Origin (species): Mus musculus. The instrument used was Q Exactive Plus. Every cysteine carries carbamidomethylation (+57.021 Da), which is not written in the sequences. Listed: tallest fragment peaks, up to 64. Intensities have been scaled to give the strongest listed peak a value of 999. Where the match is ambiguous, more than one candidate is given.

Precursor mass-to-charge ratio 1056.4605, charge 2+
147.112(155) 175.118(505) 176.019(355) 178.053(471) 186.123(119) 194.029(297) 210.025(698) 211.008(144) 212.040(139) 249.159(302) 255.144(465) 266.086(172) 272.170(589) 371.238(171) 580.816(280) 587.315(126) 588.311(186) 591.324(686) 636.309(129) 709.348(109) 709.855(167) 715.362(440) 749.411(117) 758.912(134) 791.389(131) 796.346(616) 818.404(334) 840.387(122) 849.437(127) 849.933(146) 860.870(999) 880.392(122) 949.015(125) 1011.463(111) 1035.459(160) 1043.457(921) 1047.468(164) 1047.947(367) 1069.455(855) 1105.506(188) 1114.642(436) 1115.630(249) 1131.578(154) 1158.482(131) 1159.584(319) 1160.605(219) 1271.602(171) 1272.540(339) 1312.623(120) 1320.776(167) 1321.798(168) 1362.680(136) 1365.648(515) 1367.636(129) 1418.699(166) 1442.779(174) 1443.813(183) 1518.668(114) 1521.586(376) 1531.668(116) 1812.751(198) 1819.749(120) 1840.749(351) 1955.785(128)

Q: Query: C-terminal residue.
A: Arginine (R)

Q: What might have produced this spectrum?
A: YIDEYRNDYCEGYVPR
Confidence: 99%

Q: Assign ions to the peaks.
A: 175.118 (y1), 249.159 (a2), 255.144 (y2-NH3), 272.170 (y2), 371.238 (y3), 591.324 (y5), 796.346 (y12++), 840.387 (b6), 860.870 (y13++), 880.392 (y7), 1043.457 (y8), 1047.947 (prec-NH3++), 1069.455 (b8), 1158.482 (y9), 1272.540 (y10), 1521.586 (b11), 1812.751 (a14), 1840.749 (b14)

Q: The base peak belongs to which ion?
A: Peak at m/z 860.870, assigned y13++: the last 13 residues (EYRNDYCEGYVPR), charge 2+.

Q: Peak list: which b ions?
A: b6, b8, b11 and b14.

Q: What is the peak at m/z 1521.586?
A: m/z 1521.586 is identified as b11, representing the first 11 residues (YIDEYRNDYCE), charge 1+.

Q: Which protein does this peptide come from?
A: Dual specificity protein kinase CLK4 (Clk4, O35493), residues 72 to 87.